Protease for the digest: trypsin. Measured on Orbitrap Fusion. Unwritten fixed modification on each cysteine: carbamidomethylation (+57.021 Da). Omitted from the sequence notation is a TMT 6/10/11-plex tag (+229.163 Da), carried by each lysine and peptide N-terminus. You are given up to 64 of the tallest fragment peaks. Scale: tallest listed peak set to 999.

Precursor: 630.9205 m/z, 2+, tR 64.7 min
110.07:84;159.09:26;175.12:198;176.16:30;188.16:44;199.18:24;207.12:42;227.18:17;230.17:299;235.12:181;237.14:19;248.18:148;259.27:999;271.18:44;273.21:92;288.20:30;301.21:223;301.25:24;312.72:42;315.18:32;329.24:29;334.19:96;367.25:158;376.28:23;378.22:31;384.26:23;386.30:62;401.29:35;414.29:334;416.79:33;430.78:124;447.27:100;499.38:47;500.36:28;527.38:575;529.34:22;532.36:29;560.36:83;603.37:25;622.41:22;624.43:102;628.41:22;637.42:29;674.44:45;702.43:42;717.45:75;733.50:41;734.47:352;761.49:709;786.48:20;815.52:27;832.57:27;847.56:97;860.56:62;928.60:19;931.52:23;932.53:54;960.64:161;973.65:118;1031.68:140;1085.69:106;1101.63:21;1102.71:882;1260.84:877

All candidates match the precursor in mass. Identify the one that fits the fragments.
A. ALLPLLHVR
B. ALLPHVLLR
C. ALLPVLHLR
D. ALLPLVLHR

ALLPHVLLR, labeled B. Matched b and y fragment ions: 9 for A, 16 for B, 11 for C and 9 for D.

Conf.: 99%
Peak labels:
- 110.07: H immonium
- 175.12: y1+
- 199.18: internal LL-CO
- 207.12: internal PH-CO
- 227.18: internal LL
- 230.17: whole tag
- 235.12: internal PH
- 237.14: internal HV
- 271.18: y2-NH3+
- 273.21: a1+
- 288.20: y2+
- 301.21: b1+
- 334.19: internal PHV
- 384.26: y3-NH3+
- 386.30: a2+
- 401.29: y3+
- 414.29: b2+
- 430.78: b6++
- 447.27: internal LPHV
- 499.38: a3+
- 500.36: y4+
- 527.38: b3+
- 560.36: internal PHVLL
- 622.41: p-NH3++
- 624.43: b4+
- 637.42: y5+
- 717.45: y6-NH3+
- 733.50: a5+
- 734.47: y6+
- 761.49: b5+
- 832.57: a6+
- 847.56: y7+
- 860.56: b6+
- 960.64: y8+
- 973.65: b7+
- 1260.84: p+